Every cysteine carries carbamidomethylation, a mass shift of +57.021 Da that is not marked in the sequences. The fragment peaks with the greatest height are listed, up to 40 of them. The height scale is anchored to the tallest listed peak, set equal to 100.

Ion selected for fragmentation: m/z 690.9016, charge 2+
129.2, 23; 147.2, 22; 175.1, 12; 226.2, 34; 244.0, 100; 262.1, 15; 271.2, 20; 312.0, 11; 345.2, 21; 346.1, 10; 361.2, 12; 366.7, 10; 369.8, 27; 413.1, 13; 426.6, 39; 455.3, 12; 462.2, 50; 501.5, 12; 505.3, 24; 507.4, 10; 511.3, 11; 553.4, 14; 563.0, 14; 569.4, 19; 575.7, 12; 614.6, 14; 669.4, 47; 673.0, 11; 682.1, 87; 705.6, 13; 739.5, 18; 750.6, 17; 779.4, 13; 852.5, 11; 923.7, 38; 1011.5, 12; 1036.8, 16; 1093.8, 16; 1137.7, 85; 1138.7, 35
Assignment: (+43.01)-ARPNASVIALTPK (prob. 25%) or anything else (prob. 75%)
Measured neutral mass: 1379.789 Da
Peak assignments:
129.2 → y(1)-H2O
147.2 → y(1)
226.2 → y(2)-H2O
244.0 → y(2)
271.2 → b(2)
345.2 → y(3)
507.4 → y(10)++
553.4 → b(5)
569.4 → b(11)++
682.1 → precursor-H2O++
739.5 → b(7)
852.5 → b(8)
923.7 → b(9)
1036.8 → b(10)
1093.8 → y(11)-NH3
1137.7 → b(11)
1138.7 → b(11) iso1

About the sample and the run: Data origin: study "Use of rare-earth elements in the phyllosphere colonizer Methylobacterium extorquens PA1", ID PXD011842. Derived from Methylorubrum extorquens PA1. Sample conditions: strain: PA1; material: bacterial cells. Proteolysis was carried out with trypsin. Fragmentation: HCD; instrument: Orbitrap Fusion. Low-resolution MS/MS; allow 0.5 m/z on fragment masses.